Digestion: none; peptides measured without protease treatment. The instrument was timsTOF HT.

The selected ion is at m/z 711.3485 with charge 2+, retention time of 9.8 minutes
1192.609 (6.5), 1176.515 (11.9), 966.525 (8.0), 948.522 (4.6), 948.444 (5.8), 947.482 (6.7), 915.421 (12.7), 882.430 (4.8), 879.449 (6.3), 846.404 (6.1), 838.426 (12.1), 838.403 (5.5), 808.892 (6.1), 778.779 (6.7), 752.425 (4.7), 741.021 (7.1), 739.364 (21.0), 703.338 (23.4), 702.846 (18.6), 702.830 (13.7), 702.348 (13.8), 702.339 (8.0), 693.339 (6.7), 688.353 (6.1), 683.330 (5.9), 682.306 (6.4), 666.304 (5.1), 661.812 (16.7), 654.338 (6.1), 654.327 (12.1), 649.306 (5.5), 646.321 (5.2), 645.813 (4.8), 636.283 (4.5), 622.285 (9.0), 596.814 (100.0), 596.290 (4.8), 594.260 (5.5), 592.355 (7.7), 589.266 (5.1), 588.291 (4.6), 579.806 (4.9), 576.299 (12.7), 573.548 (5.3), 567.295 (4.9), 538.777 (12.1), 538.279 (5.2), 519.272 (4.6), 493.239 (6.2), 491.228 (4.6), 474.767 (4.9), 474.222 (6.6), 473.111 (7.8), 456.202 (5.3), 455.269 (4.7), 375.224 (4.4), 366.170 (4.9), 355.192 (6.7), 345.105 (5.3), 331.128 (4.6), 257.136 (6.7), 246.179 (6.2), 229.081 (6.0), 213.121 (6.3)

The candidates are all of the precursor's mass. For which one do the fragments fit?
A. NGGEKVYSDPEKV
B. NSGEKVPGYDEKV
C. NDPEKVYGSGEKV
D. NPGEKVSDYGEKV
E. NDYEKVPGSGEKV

NDPEKVYGSGEKV (C). Tally of matched b and y ions: 4 for A, 4 for B, 13 for C, 4 for D and 9 for E.

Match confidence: very high, 99%
Marked peaks: y2 = 246.179, y3 = 375.224, y9-H2O++ = 474.767, y5 = 519.272, y6 = 576.299, y11-NH3++ = 588.291, y11++ = 596.814, y12-NH3++ = 645.813, y12++ = 654.327, b6-NH3 = 666.304, b6 = 683.330, prec-H2O++ = 702.348, prec-NH3++ = 702.830, prec-H2O++ iso1 = 702.846, prec-NH3++ iso1 = 703.338, y7 = 739.364, y8 = 838.426, b7 = 846.404, y9-H2O = 948.522, y9 = 966.525, b11 = 1176.515, y11 = 1192.609